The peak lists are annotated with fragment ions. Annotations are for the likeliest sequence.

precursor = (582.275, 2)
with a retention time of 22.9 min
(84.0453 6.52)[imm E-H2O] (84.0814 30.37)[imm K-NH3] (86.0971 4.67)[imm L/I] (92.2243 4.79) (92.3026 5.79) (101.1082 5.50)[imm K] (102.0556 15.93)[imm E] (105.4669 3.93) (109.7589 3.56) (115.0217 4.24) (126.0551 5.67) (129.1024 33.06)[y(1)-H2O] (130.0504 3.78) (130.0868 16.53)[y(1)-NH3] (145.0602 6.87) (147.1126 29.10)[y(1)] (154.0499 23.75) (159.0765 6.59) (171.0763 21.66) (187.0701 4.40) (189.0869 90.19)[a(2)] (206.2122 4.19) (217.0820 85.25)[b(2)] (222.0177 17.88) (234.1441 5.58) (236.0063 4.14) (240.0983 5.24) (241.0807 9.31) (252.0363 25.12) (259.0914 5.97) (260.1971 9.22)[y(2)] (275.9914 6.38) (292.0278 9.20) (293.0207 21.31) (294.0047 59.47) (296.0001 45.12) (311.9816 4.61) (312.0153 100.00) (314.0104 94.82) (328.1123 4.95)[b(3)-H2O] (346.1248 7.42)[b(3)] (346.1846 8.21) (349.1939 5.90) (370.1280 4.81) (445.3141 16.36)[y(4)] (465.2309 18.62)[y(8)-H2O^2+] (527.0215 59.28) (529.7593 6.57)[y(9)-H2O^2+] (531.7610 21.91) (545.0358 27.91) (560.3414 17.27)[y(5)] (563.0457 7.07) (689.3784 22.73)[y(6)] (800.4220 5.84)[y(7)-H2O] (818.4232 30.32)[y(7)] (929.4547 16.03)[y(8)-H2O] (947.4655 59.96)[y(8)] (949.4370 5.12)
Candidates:
1. SEEEEDGKLK - 0.99
Modified residues: none | Monoisotopic mass: 1162.5354 Da | Share of listed intensity explained: 45% | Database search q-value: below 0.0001 | Protein: DNA topoisomerase 1 (Top1, Q04750) | Protein positions: 167-176 | Measured neutral mass: 1162.535 Da | Order taken from the database: S1-E2, G7-K8

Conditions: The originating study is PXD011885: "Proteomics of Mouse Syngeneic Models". Origin (species): Mus musculus. Recorded for this sample: strain: MC38; tumor type: colorectal cancer; extract: membrane-enriched fraction. The peptides come from proteins digested with trypsin. Note that the data were acquired on Q Exactive with HCD fragmentation.